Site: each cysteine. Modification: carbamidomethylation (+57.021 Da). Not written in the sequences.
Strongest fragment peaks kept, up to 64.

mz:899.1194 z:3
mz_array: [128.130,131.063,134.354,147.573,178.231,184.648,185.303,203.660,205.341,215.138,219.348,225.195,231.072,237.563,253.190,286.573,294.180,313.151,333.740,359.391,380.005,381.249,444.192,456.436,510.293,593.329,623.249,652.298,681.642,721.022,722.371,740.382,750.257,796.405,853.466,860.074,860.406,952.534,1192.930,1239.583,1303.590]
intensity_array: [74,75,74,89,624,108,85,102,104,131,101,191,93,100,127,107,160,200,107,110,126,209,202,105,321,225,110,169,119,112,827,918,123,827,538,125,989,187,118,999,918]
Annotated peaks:
- y7, 860.406
- y12, 1303.590
- y12++, 652.298
- b2, 253.190
- b3, 381.249
- b4, 510.293
- b6, 740.382
- b7, 853.466
- b8, 952.534
- y7-CH4SO, 796.405
- y12-CH4SO, 1239.583
- b5-H2O, 593.329
- b6-H2O, 722.371
- a2, 225.195
- int(LT), 215.138
- int(PSGA), 313.151
- int(PSGAM), 444.192
Call: (+26.02)-LLQETELVEPLTPSGAMPNQAQM(+15.99)R
Confidence in the match: tentative
Measured neutral mass: 2694.336 Da

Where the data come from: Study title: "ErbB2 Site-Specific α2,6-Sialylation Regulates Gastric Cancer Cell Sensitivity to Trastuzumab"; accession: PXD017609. The origin of the sample is Homo sapiens. Experimental condition: material: ErbB2 immunoprecipitate, gel band. The digest was prepared with trypsin. Measured on Orbitrap Fusion (HCD).